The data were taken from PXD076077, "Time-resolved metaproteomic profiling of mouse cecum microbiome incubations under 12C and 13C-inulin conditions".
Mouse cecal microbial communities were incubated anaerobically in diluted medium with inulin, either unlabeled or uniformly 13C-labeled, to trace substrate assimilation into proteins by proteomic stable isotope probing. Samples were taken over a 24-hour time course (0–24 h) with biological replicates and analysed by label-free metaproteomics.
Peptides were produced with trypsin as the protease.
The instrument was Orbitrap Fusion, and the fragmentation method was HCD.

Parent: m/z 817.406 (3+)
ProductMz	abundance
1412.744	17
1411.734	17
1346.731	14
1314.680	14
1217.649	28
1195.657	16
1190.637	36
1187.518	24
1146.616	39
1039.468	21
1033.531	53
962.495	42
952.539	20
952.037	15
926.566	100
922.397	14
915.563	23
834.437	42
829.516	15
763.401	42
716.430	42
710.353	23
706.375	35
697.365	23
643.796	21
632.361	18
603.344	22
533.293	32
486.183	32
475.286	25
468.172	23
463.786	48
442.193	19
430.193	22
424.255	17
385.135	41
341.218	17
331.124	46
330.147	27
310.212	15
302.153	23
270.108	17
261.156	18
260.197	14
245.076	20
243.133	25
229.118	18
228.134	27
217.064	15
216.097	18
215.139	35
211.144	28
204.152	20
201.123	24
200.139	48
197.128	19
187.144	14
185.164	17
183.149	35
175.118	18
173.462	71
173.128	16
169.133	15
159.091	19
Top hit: ELLDEYEFPGDDTPIIQGSALK
Probability: 85%
Not ruled out: something else, probability 15%
Backbone bonds with an ion: 9 of 21 | Precursor neutral mass: 2449.196 Da
Ion assignments: 260.197 [y2]; 475.286 [y5]; 603.344 [y6]; 716.430 [y7]; 829.516 [y8]; 926.566 [y9]; 463.786 [y9²⁺]; 1314.680 [y13]; 1411.734 [y14]; 706.375 [y14²⁺]; 243.133 [b2]; 1039.468 [b8]; 201.123 [y4-NH3²⁺]; 697.365 [y14-H2O²⁺]; 215.139 [a2]; 270.108 [int PGD]; 385.135 [int PGDD]; 486.183 [int PGDDT]; 1412.744 [y14 M+1]
Further peaks fit a co-eluting peptide: TNDVAGDGTTTATVLAQAMVSEGIK [z=3] - 216.097 [b2]; 331.124 [b3]; 430.193 [b4]; 533.293 [y5]; 632.361 [y6]; 763.401 [y7]; 834.437 [y8]; 962.495 [y9]; 1033.531 [y10]; 1146.616 [y11]; 1346.731 [y13]